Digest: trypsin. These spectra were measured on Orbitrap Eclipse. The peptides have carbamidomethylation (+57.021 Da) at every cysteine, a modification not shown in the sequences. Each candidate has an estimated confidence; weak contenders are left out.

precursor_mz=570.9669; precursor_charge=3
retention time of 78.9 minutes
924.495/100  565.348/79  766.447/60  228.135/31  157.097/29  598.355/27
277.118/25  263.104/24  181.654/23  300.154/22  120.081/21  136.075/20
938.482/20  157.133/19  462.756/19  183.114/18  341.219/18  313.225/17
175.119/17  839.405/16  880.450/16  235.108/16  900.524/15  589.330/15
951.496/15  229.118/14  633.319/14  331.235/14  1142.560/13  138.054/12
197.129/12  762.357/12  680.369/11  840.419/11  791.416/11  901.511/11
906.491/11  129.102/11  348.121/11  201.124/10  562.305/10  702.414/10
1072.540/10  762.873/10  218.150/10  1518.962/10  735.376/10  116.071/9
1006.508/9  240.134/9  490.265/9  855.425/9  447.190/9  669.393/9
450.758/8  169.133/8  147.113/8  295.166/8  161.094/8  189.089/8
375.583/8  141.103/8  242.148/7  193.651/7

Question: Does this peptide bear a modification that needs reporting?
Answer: Yes, the peptide bears oxidation on M8.

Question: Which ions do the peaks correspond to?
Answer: 147.11 (y1), 218.15 (y2), 331.24 (y3), 565.35 (y5), 680.37 (y6), 924.50 (y8), 462.76 (y8^2), 1142.56 (y10), 157.10 (b2), 228.14 (b3), 341.22 (b4), 201.12 (y2-17), 313.23 (y3-18), 906.49 (y8-18), 129.10 (a2), 242.15 (int. GAI), 300.15 (int. VEA), 348.12 (int. EAM(ox)), 447.19 (int. VEAM(ox)), 120.08 (Imm-F)

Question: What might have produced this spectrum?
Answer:
- VGAIVEAM(ox)PFDPHLAK (very high, 99%)

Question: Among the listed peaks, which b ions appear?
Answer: b2, b3 and b4.

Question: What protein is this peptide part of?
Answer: Probable conserved membrane protein (Rv3888c, O05456), residues 288 to 303.